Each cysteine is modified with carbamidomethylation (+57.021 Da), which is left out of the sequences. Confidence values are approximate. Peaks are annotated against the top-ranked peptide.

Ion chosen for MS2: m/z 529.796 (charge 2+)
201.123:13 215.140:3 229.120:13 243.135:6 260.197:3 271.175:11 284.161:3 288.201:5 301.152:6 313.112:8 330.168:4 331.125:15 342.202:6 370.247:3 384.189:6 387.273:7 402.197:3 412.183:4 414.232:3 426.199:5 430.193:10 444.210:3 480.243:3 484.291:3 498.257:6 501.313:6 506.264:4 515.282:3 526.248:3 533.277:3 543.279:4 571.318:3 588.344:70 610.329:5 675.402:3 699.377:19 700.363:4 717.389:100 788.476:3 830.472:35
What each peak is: 288.201 (y2 +LR), 387.273 (y3 +V), 501.313 (y4 +N), 588.344 (y5 +S), 717.389 (y6 +E), 830.472 (y7 +I), 229.120 (b2 +DL), 342.202 (b3 +I), 271.175 (y2-NH3), 370.247 (y3-NH3), 484.291 (y4-NH3), 571.318 (y5-NH3), 699.377 (y6-H2O), 700.363 (y6-NH3), 201.123 (a2), 215.140 (IE-CO internal), 243.135 (IE internal), 301.152 (SNV internal), 313.112 (ESN-H2O internal), 330.168 (IES internal), 331.125 (ESN internal), 414.232 (SNVL internal), 430.193 (ESNV internal), 444.210 (IESN internal)
Proposed sequence: DLIESNVLR, probability 99%
Modifications: none | Molecular formula: C45H79N13O16 | Calculated monoisotopic mass: 1057.5768 Da | Bond coverage: 6 of 8 | Neutral mass: 1057.577 Da | Residues whose order the peaks leave open: D1-L2, L8-R9

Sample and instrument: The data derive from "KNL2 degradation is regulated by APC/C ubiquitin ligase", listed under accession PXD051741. The biological source of the sample is Arabidopsis thaliana. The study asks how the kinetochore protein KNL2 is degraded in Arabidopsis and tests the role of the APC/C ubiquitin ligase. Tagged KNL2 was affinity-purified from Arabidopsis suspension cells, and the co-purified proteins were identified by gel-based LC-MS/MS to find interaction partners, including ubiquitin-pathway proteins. Recorded for this sample: extract: IgG bead affinity purification, in-gel tryptic digest. Enzyme used for proteolysis: trypsin. Mass spectrometer: maXis.